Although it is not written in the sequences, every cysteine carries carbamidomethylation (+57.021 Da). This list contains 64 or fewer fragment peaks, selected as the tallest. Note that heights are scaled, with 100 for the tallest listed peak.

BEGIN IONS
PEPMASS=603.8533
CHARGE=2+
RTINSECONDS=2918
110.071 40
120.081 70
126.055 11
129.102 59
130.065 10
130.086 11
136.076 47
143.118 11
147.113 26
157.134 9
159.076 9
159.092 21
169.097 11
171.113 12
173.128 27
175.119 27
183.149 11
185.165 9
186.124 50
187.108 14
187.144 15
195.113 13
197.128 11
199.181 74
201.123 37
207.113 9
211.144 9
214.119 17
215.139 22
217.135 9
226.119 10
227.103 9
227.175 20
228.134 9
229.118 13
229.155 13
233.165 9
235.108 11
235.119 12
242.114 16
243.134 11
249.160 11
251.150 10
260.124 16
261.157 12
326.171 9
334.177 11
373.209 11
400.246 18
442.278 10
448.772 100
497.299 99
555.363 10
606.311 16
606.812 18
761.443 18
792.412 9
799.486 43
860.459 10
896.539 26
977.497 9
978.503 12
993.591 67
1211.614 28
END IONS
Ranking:
1) NVPPPFLGLPR (99%)
PTMs: none; Mass error: -0.0 ppm; Source protein: Valine--tRNA ligase (VARS1, P26640); Measured neutral mass: 1205.692 Da; Termini: one end was not made by the enzyme; Order not shown by the fragments: N1-V2, P5-F6, G8-P10
Identified fragments: 175.119 = y1, 442.278 = y4, 555.363 = y5, 799.486 = y7, 400.246 = y7^2, 896.539 = y8, 448.772 = y8^2, 993.591 = y9, 497.299 = y9^2, 214.119 = b2, 186.124 = a2, 120.081 = immonium F

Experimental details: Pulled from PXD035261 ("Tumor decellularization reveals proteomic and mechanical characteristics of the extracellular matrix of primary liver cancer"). The sample analysed here came from Homo sapiens. The study characterizes the extracellular matrix of primary liver cancers (hepatocellular carcinoma and cholangiocarcinoma) by decellularizing tumor and adjacent liver tissue and profiling the matrix proteome, alongside mechanical testing. Tumor and adjacent non-tumor matrix scaffolds from patients were analyzed by label-free proteomics, some with repeat injections. The peptides come from proteins digested with trypsin. Fragmentation was carried out by HCD, with Orbitrap Fusion Lumos as the instrument.